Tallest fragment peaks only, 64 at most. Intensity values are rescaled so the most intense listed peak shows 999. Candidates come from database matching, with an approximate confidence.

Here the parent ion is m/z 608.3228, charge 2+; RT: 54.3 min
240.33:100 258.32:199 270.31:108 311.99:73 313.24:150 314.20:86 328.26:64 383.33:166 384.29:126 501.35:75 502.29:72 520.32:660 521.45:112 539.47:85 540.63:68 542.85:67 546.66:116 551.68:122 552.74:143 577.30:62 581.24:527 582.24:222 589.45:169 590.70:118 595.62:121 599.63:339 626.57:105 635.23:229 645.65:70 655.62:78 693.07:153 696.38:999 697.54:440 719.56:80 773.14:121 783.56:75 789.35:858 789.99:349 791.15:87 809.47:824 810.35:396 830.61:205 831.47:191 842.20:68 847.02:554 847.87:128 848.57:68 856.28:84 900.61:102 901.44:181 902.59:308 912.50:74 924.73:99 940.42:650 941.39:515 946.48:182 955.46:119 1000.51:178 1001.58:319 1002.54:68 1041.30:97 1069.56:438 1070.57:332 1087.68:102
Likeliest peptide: RLPVDDIMEK
Confidence: near certain
Alternative assignments: -
Modifications: none
Elemental formula: C52H90N14O17S
Theoretical neutral mass: 1214.6329 Da
Mass error: -1.5 ppm
Cleavages seen: 6 of 9
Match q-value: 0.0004
Protein: Uncharacterized protein (CPZ25_000625, A0A4P9C3F6)
Location: 68-77
Measured neutral mass: 1214.631 Da
Residues whose order the peaks leave open: R1-L2, P3-D5
Fragment annotation: b2 at 270.31; y4 at 520.32; y4 isotope at 521.45; b5 at 581.24; b5 isotope at 582.24; precursor-H2O++ at 599.63; y5 at 635.23; b6 at 696.38; b6 isotope at 697.54; b7 at 809.47; b7 isotope at 810.35; a8 at 912.50; b8 at 940.42; y8 at 946.48; b9 at 1069.56; b9 isotope at 1070.57

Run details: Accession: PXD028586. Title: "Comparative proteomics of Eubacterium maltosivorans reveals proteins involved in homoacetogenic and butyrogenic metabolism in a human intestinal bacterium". The biological material was derived from Eubacterium maltosivorans. Recorded for this sample: material: cells; time: late exponential phase. The digesting enzyme was trypsin. The mass spectrometer used was LTQ Orbitrap, with CID as the fragmentation method. Fragments were measured at unit resolution, so match them within 0.5 m/z.